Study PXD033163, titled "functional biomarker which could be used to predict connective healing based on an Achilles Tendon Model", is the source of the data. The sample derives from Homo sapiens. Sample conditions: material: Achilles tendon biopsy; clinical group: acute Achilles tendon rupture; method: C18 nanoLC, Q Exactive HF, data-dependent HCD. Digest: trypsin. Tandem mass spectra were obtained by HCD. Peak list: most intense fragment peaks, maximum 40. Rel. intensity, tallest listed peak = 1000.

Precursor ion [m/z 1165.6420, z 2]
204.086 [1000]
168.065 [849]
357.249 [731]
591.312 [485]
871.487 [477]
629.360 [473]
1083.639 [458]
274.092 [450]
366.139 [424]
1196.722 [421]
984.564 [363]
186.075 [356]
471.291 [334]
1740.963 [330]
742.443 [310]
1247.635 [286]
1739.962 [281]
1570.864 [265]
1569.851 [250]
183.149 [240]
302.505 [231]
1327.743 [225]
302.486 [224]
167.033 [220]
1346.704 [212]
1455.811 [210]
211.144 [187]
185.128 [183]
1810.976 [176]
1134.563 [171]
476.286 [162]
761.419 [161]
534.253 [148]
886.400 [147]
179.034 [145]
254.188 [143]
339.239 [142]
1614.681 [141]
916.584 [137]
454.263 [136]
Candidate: KVTFN(+0.98)GLNQMIVIELGTNPLK (confidence 0.99)
Molecular formula: C105H176N26O31S; Precursor mass error: -0.9 ppm; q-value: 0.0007; From protein: Decorin (DCN, P07585); Position in protein: 167-187; Taxon: Homo sapiens; Neutral mass: 2329.269 Da; Order not shown by the fragments: K1-F4, G6-L7, G16-T17, P19-K21
Peak labels: 211.144: b2-NH3; 339.239: y3-H2O; 357.249: y3; 454.263: y4-NH3; 471.291: y4; 476.286: b4; 591.312: b5; 629.360: y6; 742.443: y7; 761.419: b7; 871.487: y8; 984.564: y9; 1083.639: y10; 1134.563: b10; 1196.722: y11; 1247.635: b11; 1327.743: y12; 1346.704: b12; 1455.811: y13; 1569.851: y14; 1570.864: y14 isotope; 1739.962: y16; 1740.963: y16 isotope